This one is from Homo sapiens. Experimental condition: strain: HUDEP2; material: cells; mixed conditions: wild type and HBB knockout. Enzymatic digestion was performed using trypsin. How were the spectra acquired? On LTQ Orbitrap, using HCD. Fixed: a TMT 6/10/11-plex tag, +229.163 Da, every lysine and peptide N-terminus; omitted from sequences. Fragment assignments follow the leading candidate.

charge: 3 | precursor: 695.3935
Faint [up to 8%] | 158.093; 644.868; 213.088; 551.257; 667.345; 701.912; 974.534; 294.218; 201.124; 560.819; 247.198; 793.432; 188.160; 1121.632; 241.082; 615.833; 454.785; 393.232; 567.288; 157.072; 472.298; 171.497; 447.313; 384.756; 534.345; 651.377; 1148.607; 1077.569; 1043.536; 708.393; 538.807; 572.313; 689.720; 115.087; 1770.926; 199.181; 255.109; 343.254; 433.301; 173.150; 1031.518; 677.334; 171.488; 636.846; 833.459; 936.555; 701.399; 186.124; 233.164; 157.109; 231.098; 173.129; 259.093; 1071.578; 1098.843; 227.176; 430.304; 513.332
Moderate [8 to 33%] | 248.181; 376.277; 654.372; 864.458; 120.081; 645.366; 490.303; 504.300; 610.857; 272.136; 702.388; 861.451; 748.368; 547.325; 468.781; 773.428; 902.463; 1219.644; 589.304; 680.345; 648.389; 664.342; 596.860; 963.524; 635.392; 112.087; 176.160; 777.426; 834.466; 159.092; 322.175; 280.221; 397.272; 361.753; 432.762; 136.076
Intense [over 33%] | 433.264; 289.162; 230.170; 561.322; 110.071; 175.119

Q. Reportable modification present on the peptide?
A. No reportable modification.

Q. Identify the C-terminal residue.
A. Arginine, written R.

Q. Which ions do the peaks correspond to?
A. 433.264 (b3^2) | 289.162 (y2) | 230.170 (tag ion) | 561.322 (b6^2) | 175.119 (y1) | 654.372 (b8^2) | 864.458 (y7) | 120.081 (imm. F) | 645.366 (b8-H2O^2) | 504.300 (b5^2) | 610.857 (b7^2) | 272.136 (y2-NH3) | 468.781 (b4^2) | 1219.644 (y11) | 664.342 (y5) | 963.524 (y8) | 112.087 (imm. R-NH3) | 777.426 (y6) | 136.076 (imm. Y) | 158.093 (y1-NH3) | 551.257 (y4) | 701.912 (b9-H2O^2) | 294.218 (b1^2) | 201.124 (SL internal) | 1121.632 (b6) | 1148.607 (y10) | 1077.569 (y9) | 689.720 (precursor-NH3^3) | 199.181 (LI-CO internal) | 936.555 (b4) | 157.109 (y1-H2O) | 173.129 (SL-CO internal) | 227.176 (LI internal)

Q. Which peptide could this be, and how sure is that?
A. KYDAANVSLIFDNR (0.99)

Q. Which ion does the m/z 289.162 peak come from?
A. At m/z 289.162 the ion is y2, which denotes the last 2 residues (NR), charge 1+.

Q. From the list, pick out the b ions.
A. b1, b3, b4, b5, b6, b7 and b8.